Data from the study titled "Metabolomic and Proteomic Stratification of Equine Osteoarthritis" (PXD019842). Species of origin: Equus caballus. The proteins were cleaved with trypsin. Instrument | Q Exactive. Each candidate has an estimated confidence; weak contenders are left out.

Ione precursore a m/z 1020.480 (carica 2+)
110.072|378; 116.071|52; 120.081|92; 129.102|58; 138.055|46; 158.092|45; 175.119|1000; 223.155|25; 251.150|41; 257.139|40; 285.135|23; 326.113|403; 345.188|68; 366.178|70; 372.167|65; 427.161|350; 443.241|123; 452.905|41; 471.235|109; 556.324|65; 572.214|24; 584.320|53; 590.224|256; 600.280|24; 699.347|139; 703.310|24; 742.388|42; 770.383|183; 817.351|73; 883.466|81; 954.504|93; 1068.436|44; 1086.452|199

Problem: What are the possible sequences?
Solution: VSFHLDALAPGDGGLYTC(triox)R
Match confidence: 0.85
Other candidates: none in contention

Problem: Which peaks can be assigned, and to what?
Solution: {"175.119": "y1", "326.113": "y2", "110.072": "imm(H)", "427.161": "y3", "590.224": "y4", "1086.452": "y10", "770.383": "b7", "699.347": "b6", "443.241": "a4", "471.235": "b4", "954.504": "b9", "120.081": "imm(F)", "883.466": "b8", "817.351": "y7", "366.178": "internal HLD", "556.324": "a5", "372.167": "internal SFH", "584.320": "b5", "158.092": "y1-17", "1068.436": "y10-18", "742.388": "a7", "251.150": "internal HL", "257.139": "internal FH-28", "223.155": "internal HL-28", "703.310": "y5", "572.214": "y4-18", "285.135": "internal FH"}

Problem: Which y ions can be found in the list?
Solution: y1, y2, y3, y4, y5, y7 and y10.